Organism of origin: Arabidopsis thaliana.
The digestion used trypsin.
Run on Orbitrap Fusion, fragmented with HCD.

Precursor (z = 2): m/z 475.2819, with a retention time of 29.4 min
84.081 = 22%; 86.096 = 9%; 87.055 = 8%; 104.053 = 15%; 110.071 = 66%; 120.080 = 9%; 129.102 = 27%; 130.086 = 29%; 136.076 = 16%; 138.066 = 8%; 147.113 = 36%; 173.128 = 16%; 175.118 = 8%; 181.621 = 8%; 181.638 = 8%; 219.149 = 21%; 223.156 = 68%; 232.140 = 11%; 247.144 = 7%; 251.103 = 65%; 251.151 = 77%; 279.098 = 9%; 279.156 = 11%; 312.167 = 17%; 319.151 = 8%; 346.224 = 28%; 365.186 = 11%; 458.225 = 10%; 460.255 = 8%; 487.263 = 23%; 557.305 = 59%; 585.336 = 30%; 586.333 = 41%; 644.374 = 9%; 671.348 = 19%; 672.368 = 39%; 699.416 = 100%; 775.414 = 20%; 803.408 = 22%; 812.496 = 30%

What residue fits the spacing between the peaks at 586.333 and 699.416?
gap=113.083; residue=leucine or isoleucine (L/I); residue mass=113.084

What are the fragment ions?
175.118 y1 | 232.140 y2 | 487.263 y5 | 586.333 y6 | 699.416 y7 | 812.496 y8 | 251.151 b2 | 312.167 y3-NH3 | 346.224 b3-H2O | 223.156 a2 | 86.096 Imm-L/I | 110.071 Imm-H

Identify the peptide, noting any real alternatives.
HLLVGTPGR
Estimated probability: 0.99